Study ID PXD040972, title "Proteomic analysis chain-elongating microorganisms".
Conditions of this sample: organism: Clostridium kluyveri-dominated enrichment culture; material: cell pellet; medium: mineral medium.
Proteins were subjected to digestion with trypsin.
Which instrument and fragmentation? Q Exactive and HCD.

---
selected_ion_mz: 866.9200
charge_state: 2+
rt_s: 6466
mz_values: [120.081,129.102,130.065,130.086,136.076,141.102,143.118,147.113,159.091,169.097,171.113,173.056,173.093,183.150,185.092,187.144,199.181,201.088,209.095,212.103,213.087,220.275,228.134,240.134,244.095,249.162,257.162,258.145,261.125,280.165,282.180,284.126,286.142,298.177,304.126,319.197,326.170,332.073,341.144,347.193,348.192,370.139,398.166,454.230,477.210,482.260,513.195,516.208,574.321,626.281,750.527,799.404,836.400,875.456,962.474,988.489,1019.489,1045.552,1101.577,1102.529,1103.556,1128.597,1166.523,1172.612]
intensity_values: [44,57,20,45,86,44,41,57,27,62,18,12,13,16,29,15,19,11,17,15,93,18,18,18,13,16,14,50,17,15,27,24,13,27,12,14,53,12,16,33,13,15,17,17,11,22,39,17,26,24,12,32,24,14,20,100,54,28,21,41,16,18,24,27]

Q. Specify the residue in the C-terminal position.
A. Lysine, symbol K.

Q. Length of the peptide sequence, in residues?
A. Number of residues: 16.

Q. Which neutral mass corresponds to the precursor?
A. Using (m/z − 1.00728) × 2, the mass is 1731.825 Da.

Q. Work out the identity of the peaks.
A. 147.113 is y1; 319.197 is y3; 482.260 is y4; 799.404 is y7; 962.474 is y8; 1019.489 is y9; 1166.523 is y10; 171.113 is b2; 286.142 is b3; 454.230 is b5; 129.102 is y1-H2O; 130.086 is y1-NH3; 1102.529 is y10-CH4SO; 143.118 is a2; 258.145 is a3; 282.180 is int(PAI); 284.126 is int(DPA); 326.170 is int(LDP); 136.076 is immonium Y

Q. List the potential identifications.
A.
1. GLDPAIM(+15.99)GYGPYYATK | 99%

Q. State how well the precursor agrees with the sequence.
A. The error is +4.4 ppm, given a calculated m/z of 866.9162.

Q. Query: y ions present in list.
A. y1, y3, y4, y7, y8, y9 and y10.

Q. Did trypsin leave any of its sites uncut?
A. Zero.

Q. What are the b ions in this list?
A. b2, b3 and b5.